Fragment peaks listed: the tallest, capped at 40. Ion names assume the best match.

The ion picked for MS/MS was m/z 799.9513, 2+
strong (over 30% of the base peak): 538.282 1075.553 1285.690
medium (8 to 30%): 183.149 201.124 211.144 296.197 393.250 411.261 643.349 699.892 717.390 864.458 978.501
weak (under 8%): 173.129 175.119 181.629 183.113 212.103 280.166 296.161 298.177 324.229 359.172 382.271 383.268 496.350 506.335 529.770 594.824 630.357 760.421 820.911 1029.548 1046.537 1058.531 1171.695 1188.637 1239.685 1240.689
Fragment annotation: 175.119 [y1 +R] | 630.357 [y5] | 717.390 [y6 +S] | 864.458 [y7 +F] | 978.501 [y8 +N] | 1075.553 [y9 +P] | 538.282 [y9²⁺] | 1188.637 [y10 +L] | 594.824 [y10²⁺] | 1285.690 [y11 +P] | 643.349 [y11²⁺] | 699.892 [y12²⁺ +L] | 201.124 [b2 +IS] | 411.261 [b4 +LP] | 1058.531 [y9-NH3] | 529.770 [y9-NH3²⁺] | 183.113 [b2-H2O] | 296.197 [b3-H2O] | 393.250 [b4-H2O] | 506.335 [b5-H2O] | 173.129 [a2] | 383.268 [a4] | 183.149 [int(LP-CO)] | 211.144 [int(LP)] | 212.103 [int(PN)] | 280.166 [int(SLP-H2O)] | 298.177 [int(SLP)] | 324.229 [int(LPL)] | 359.172 [int(PNF)]
Leading candidate: ISLPLPNFSS(fo)LNLR - 80%

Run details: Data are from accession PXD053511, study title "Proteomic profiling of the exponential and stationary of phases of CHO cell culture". Species sampled: Cricetulus griseus. Conditions of this sample: strain: CHO-K1GS (non-antibody producing); material: cell pellet; medium: CD FortiCHO with 4 mM L-glutamine; treatment: cycloheximide before harvest; dose: 100 µg/ml for 5 min; time: 96 h (exponential phase). The digesting enzyme was trypsin. MS2 spectra: HCD, acquired on Orbitrap Eclipse.